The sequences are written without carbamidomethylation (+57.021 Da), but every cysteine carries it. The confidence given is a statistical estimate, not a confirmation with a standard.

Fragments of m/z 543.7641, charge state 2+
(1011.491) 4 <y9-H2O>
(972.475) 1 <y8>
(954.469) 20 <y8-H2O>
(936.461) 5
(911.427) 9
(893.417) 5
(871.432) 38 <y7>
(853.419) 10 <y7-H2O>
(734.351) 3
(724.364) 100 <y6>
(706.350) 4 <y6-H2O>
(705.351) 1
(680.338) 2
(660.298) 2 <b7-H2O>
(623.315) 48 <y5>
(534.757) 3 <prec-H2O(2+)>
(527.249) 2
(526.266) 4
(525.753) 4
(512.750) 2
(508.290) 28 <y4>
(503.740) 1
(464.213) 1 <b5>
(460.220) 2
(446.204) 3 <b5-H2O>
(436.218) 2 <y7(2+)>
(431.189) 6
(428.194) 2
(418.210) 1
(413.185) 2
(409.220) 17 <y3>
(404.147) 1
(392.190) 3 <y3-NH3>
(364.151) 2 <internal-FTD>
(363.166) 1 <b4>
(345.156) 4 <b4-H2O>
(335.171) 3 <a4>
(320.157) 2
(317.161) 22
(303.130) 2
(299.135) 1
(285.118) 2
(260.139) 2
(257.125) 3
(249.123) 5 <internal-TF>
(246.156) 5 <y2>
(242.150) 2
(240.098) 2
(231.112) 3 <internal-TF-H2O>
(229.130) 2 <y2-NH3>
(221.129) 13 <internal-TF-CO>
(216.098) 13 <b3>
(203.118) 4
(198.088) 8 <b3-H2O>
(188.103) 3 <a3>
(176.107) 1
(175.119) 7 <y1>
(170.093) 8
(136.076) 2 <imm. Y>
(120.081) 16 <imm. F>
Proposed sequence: GGTFTDVYAR [very high, 99%]
Formula: C48H71N13O16
Calculated mass: 1085.5142 Da
Mass error: -0.5 ppm
Bonds covered: 8 of 9
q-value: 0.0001
Observed mass: 1085.514 Da

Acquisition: The study covers Spodoptera frugiperda and Trichoplusia ni. Conditions of this sample: strain: High Five; material: cells; extract: tryptic peptides, high pH reversed-phase prefractionated; method: MaxQuant Andromeda peak list, HCD FTMS. Enzyme: trypsin. Fragment peaks have been charge-reduced to 1+ wherever their charge could be determined.